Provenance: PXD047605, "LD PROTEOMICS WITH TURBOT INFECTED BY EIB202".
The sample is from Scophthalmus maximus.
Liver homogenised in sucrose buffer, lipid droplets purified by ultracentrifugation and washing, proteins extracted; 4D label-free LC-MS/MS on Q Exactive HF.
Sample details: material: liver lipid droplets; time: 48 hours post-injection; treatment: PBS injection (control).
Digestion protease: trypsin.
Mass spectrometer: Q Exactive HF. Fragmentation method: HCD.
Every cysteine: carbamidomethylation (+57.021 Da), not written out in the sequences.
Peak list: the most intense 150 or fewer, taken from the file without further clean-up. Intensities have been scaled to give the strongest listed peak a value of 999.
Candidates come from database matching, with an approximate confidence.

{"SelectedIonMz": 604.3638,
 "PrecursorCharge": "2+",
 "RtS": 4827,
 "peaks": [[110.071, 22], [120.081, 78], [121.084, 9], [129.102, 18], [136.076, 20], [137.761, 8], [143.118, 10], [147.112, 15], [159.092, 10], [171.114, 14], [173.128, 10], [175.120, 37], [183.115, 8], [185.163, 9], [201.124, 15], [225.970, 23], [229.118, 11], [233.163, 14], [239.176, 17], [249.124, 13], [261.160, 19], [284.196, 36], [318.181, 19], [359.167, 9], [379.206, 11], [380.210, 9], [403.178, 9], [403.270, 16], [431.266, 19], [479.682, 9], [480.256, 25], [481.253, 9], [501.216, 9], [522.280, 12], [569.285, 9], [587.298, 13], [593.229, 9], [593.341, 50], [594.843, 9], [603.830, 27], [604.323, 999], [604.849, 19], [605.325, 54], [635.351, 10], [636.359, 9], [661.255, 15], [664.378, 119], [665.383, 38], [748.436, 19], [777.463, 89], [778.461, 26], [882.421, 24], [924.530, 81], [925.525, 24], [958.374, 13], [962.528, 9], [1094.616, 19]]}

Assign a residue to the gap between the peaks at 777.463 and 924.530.
That is a gap of 147.067, so it matches phenylalanine (F) (residue mass 147.068).

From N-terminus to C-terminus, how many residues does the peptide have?
11 residues.

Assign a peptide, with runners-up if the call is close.
LGLFLALTGFR, secure

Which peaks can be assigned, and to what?
664.378 = y6 | 777.463 = y7 | 924.530 = y8 | 120.081 = immonium F | 593.341 = y5 | 665.383 = y6+i | 175.120 = y1 | 284.196 = b3 | 778.461 = y7+i | 480.256 = y4 | 925.525 = y8+i | 318.181 = internal GLF | 261.160 = internal LF | 431.266 = b4 | 403.270 = a4 | 233.163 = internal LF-CO | 171.114 = b2 | 379.206 = y3 | 143.118 = a2 | 121.084 = immonium F+i

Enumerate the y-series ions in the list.
y1, y3, y4, y5, y6, y7 and y8.

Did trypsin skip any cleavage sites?
No missed sites.

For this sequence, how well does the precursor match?
We calculate m/z 604.3635, so the error is +0.5 ppm.

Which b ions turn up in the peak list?
b2, b3 and b4.